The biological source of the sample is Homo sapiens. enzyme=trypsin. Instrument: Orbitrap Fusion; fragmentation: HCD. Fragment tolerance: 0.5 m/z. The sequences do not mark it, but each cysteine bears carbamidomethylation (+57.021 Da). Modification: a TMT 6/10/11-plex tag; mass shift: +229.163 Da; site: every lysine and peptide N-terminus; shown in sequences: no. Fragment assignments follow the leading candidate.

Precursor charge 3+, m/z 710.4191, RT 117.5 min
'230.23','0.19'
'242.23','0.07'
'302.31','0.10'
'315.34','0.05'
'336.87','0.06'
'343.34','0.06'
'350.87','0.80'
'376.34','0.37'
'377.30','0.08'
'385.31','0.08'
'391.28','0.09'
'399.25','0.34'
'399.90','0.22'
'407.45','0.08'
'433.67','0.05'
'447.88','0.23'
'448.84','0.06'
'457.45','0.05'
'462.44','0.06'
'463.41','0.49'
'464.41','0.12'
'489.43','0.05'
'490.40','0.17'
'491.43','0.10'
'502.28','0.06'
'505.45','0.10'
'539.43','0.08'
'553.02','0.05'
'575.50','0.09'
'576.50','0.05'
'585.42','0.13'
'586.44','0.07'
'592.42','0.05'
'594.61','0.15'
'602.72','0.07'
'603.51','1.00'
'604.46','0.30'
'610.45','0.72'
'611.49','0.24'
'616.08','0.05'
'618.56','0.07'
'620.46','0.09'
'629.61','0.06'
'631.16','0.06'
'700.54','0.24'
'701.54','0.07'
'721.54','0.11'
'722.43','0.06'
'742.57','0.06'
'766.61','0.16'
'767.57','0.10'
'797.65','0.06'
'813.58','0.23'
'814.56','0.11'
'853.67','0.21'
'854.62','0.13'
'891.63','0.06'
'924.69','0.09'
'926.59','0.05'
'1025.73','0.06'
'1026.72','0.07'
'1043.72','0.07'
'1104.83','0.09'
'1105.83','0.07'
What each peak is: y1 +K at 376.34; y2 +S at 463.41; y3 +F at 610.45; y5 +GV at 766.61; y6 +S at 853.67; y7 +A at 924.69; y8 +T at 1025.73; y10²⁺ +PL at 618.56; b1 +L at 343.34; b2 +M(ox) at 490.40; b3²⁺ +L at 302.31; b4 +P at 700.54; b4²⁺ at 350.87; b5 +P at 797.65; b5²⁺ at 399.25; b6²⁺ +P at 447.88; b8 +PL at 1104.83; b8²⁺ at 553.02; y3-H2O at 592.42; b3-H2O at 585.42; b9-H2O²⁺ at 594.61; a1 at 315.34; a2 at 462.44; a3 at 575.50; b3 or b9²⁺ at 603.51; y1 13C at 377.30; y2 13C at 464.41; y3 13C at 611.49; b4 13C at 701.54; y5 13C at 767.57; y6 13C at 854.62; b8 13C at 1105.83
First choice: LM(ox)LPPPPLTASGVFSK (0.99)
Modifications: oxidation on M2 | Formula: C94[13C]8H167N19[15N]2O25S | Calculated mass: 2128.2372 Da | Explained intensity: 70% | Taxon: Homo sapiens | Residues whose order the peaks leave open: P7-L8, G12-V13